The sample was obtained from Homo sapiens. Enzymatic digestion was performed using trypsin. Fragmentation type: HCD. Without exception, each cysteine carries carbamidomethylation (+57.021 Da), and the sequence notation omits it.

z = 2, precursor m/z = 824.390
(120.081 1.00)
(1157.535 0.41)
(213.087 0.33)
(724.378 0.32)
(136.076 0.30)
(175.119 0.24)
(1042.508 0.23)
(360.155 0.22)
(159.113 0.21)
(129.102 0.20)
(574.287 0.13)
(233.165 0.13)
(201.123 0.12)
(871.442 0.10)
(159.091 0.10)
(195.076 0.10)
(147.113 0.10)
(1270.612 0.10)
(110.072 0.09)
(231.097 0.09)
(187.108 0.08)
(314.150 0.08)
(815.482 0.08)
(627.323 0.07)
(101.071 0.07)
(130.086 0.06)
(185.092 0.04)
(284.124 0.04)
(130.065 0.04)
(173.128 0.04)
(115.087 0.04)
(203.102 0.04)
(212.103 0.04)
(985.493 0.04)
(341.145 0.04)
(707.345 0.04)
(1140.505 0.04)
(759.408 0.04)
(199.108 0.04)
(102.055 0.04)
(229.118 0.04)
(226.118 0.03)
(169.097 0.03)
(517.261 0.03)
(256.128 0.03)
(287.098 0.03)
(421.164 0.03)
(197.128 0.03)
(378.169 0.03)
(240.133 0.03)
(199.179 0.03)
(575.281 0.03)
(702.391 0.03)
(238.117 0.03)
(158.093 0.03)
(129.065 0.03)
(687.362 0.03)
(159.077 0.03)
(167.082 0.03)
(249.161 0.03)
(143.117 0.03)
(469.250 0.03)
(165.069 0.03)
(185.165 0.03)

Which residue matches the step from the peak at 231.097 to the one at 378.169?
The spacing of 147.072 matches phenylalanine (F), whose residue mass is 147.068.

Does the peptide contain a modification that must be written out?
Yes, specifically deamidation on N5.

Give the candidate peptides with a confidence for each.
- ETFIN[Deamidated]GNFPGTFFR	0.90

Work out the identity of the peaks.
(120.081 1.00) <Imm-F>
(1157.535 0.41) <y10>
(213.087 0.33) <b2-H2O>
(724.378 0.32) <y6>
(136.076 0.30) <none>
(175.119 0.24) <y1>
(1042.508 0.23) <y9>
(360.155 0.22) <b3-H2O>
(159.113 0.21) <none>
(129.102 0.20) <none>
(574.287 0.13) <none>
(233.165 0.13) <none>
(201.123 0.12) <internal IN[Deamidated]-CO>
(871.442 0.10) <y7>
(159.091 0.10) <none>
(195.076 0.10) <none>
(147.113 0.10) <none>
(1270.612 0.10) <y11>
(110.072 0.09) <none>
(231.097 0.09) <b2>
(187.108 0.08) <none>
(314.150 0.08) <none>
(815.482 0.08) <none>
(627.323 0.07) <y5>
(101.071 0.07) <none>
(130.086 0.06) <none>
(185.092 0.04) <none>
(284.124 0.04) <none>
(130.065 0.04) <none>
(173.128 0.04) <none>
(115.087 0.04) <none>
(203.102 0.04) <a2>
(212.103 0.04) <none>
(985.493 0.04) <y8>
(341.145 0.04) <none>
(707.345 0.04) <y6-NH3>
(1140.505 0.04) <y10-NH3>
(759.408 0.04) <none>
(199.108 0.04) <none>
(102.055 0.04) <a1>
(229.118 0.04) <internal IN[Deamidated]>
(226.118 0.03) <none>
(169.097 0.03) <none>
(517.261 0.03) <none>
(256.128 0.03) <internal PGT>
(287.098 0.03) <internal N[Deamidated]GN>
(421.164 0.03) <none>
(197.128 0.03) <none>
(378.169 0.03) <b3>
(240.133 0.03) <none>
(199.179 0.03) <none>
(575.281 0.03) <none>
(702.391 0.03) <none>
(238.117 0.03) <internal PGT-H2O>
(158.093 0.03) <y1-NH3>
(129.065 0.03) <none>
(687.362 0.03) <none>
(159.077 0.03) <internal GT>
(167.082 0.03) <none>
(249.161 0.03) <none>
(143.117 0.03) <none>
(469.250 0.03) <y3>
(165.069 0.03) <none>
(185.165 0.03) <none>

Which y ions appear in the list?
y1, y3, y5, y6, y7, y8, y9, y10 and y11.

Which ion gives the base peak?
The signal at m/z 120.081 is annotated Imm-F: the immonium ion of phenylalanine.

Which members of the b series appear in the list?
b2 and b3.